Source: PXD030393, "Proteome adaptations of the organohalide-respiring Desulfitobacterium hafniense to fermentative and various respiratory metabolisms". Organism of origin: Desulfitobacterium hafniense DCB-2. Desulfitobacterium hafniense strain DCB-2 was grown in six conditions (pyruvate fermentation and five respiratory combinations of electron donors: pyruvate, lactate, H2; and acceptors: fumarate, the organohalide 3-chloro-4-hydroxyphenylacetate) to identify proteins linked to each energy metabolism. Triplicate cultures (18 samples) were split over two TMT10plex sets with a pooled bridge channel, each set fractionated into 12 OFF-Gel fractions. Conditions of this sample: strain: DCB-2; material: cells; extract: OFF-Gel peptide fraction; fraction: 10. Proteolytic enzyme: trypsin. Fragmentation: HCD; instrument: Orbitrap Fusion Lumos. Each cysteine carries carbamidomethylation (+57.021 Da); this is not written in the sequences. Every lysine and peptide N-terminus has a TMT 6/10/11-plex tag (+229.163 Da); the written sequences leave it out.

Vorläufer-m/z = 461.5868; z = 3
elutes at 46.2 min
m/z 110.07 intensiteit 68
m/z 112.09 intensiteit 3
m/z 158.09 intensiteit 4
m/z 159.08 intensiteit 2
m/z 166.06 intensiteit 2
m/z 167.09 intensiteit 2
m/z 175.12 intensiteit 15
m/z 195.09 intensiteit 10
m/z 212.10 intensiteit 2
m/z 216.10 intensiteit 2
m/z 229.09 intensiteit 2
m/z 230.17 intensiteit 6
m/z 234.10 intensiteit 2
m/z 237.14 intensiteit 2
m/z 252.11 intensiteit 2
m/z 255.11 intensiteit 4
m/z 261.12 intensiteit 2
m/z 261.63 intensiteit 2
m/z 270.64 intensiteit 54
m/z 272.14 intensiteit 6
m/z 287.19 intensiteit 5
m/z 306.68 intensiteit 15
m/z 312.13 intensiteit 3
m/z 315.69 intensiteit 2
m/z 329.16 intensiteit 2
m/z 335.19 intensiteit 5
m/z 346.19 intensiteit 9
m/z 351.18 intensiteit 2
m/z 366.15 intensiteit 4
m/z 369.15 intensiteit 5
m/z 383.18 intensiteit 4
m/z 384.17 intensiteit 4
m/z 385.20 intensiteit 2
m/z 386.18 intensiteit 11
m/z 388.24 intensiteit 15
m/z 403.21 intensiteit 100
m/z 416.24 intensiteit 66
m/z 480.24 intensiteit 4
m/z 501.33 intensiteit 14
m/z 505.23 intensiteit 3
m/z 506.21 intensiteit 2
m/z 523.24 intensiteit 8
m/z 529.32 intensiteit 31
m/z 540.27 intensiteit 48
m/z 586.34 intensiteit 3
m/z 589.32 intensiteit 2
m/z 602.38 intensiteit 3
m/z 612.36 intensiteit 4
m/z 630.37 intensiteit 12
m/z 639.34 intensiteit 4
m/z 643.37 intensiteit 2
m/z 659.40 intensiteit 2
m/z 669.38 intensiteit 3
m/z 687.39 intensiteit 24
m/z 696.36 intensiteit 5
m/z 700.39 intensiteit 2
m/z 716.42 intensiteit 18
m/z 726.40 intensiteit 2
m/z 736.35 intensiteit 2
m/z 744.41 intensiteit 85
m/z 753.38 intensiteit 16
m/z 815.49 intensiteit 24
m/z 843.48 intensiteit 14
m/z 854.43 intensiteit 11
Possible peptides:
#1 GEITGGVHGGNR | almost certain
Monoisotopic mass: 1381.7265 Da
Precursor mass error: +8.7 ppm
Cleavages seen: 10 of 11
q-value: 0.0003
From protein: Urocanate reductase (Dhaf_4309, B8FUP4)
Specificity: one end was not made by the enzyme
Fragment matches:
y1: 175.12
y3: 346.19
y4: 403.21
y5: 540.27
y5(2+): 270.64
y6: 639.34
y7: 696.36
y8: 753.38
y9: 854.43
b1: 287.19
b2: 416.24
b3: 529.32
b4: 630.37
b5: 687.39
b6: 744.41
b7: 843.48
y1-NH3: 158.09
y2-NH3: 272.14
y3-NH3: 329.16
y4-H2O: 385.20
y4-NH3: 386.18
y5-NH3: 523.24
y8-NH3: 736.35
b4-H2O: 612.36
b5-H2O: 669.38
b6-H2O: 726.40
a2: 388.24
a3: 501.33
a4: 602.38
a5: 659.40
a6: 716.42
a7: 815.49
TG internal: 159.08
HG-CO internal: 167.09
HG internal: 195.09
TGG internal: 216.10
GGN internal: 229.09
VH internal: 237.14
HGG internal: 252.11
GGVH internal: 351.18
HGGN internal: 366.15
imm(H): 110.07
imm(R-NH3): 112.09
cleaved tag: 230.17